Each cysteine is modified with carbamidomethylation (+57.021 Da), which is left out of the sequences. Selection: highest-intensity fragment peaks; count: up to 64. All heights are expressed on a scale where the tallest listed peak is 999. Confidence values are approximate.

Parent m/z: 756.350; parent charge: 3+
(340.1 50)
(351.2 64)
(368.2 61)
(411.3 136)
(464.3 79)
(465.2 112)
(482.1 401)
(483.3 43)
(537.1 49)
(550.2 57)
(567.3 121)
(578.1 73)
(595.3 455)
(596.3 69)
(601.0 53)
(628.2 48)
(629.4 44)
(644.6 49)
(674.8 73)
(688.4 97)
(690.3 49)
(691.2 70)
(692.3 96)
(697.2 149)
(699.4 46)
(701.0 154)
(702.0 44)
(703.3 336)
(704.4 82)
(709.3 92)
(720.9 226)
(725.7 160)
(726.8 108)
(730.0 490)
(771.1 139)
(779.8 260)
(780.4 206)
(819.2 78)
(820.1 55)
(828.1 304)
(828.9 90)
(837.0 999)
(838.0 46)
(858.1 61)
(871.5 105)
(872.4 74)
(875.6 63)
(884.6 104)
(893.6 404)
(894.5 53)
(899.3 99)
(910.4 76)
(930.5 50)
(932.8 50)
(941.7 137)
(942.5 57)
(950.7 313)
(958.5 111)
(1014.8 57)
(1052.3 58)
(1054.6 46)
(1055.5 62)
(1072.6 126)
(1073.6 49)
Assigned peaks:
411.3	y3
629.4	y5
871.5	y7
958.5	y8
1072.6	y9
601.0	y10^2+
779.8	y14^2+
837.0	y15^2+
950.7	y17^2+
368.2	b3
595.3	b5
709.3	b6
1055.5	y9-NH3
771.1	y14-H2O^2+
351.2	b3-NH3
692.3	b6-NH3
340.1	a3
465.2	b4-NH3 or y4-NH3
482.1	b4 or y4
884.6	b16-H2O^2+ or y16-H2O^2+
893.6	y16^2+ or b16^2+
596.3	b5 13C
872.4	y7 13C
1073.6	y9 13C
Peptide call: [Formyl]-NPQNINPSSSQNSQNFATYK
Match confidence: 85%
Modifications: formylation on the N-terminus
Calculated monoisotopic mass: 2266.0251 Da
Intensity explained: 51%
Cleavages seen: 9 of 19
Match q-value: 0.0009
Protein match: Glutamate receptor 2 (Gria2, P19491)
Organism: Rattus norvegicus
Precursor neutral mass: 2266.028 Da
Order taken from the database: N1-Q3, N4-I5, P7-S10, Q14-N15, F16-A17, T18-K20

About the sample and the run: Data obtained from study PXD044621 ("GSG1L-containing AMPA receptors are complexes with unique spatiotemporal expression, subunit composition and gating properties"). Source organism: Rattus norvegicus. Conditions of this sample: material: brain membranes; extract: affinity purified protein complexes, in-gel tryptic digest. Proteins were cut into peptides with trypsin. Instrument of acquisition: LTQ Orbitrap Elite. Low-resolution MS/MS; allow 0.5 m/z on fragment masses.